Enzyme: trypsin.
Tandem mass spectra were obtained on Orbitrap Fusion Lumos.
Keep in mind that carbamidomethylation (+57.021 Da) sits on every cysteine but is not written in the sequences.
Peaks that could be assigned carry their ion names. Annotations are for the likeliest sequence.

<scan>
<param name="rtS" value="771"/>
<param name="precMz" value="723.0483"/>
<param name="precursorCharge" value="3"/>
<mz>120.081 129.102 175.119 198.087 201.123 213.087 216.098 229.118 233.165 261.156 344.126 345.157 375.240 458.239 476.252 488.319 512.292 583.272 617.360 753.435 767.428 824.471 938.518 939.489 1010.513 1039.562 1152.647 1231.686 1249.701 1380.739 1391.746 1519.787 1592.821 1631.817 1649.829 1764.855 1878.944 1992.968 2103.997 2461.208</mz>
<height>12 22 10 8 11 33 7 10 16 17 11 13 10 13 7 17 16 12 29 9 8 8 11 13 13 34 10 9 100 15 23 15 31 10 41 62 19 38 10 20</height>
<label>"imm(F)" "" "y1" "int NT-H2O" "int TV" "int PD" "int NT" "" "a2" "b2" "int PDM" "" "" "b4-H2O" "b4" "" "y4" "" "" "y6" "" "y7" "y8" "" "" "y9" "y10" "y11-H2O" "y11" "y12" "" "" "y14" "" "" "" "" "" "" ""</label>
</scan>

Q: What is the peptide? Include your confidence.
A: IFNTVPDMPLTNAQLHLSR
Confidence in the match: 99%

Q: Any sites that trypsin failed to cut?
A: None present.

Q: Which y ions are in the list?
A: y1, y4, y6, y7, y8, y9, y10, y11, y12 and y14.

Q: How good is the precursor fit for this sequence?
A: The expected m/z is 723.0491, making the error -1.1 ppm.

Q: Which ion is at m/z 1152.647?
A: Ion y10 is the peak at m/z 1152.647: the last 10 residues (LTNAQLHLSR), charge 1+.